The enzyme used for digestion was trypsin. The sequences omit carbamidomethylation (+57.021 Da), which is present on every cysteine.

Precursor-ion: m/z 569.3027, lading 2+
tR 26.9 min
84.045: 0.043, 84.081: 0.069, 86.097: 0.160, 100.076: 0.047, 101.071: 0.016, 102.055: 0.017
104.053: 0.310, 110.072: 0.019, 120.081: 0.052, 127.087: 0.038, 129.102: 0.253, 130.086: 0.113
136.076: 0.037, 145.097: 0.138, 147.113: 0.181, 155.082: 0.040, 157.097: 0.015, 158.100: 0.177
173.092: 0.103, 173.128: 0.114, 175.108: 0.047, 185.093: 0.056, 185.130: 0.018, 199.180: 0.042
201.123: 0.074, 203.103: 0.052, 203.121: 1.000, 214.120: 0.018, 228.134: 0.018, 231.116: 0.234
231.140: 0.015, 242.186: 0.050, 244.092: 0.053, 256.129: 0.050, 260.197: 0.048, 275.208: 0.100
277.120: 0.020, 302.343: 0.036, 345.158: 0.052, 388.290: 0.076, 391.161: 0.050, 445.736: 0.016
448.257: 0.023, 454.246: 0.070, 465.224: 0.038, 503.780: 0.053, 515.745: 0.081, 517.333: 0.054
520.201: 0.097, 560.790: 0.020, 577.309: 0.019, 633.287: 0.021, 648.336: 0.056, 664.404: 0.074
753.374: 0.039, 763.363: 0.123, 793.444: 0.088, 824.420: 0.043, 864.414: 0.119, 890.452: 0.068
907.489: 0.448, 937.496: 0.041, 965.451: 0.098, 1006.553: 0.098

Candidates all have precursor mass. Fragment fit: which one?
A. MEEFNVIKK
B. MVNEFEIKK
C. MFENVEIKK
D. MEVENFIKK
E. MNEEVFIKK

The answer is B. Matched b and y ion counts: 5 for A, 12 for B, 6 for C, 5 for D and 5 for E.

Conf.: 99%
Peaks accounted for:
  203.12 a2
  907.49 y7
  104.05 imm M
  129.10 y1-H2O
  231.12 b2
  147.11 y1
  86.10 imm L/I
  130.09 y1-NH3
  275.21 y2
  1006.55 y8
  520.20 int NEFE
  793.44 y6
  388.29 y3
  664.40 y5
  454.25 y7²⁺
  84.08 imm K-NH3
  890.45 y7-NH3
  517.33 y4
  503.78 y8²⁺
  244.09 int NE
  120.08 imm F
  345.16 b3
  242.19 int IK
  391.16 int NEF
  84.05 imm E-H2O
  277.12 int EF
  560.79 precursor-NH3²⁺
  214.12 int VN
  102.06 imm E
  445.74 y7-NH3²⁺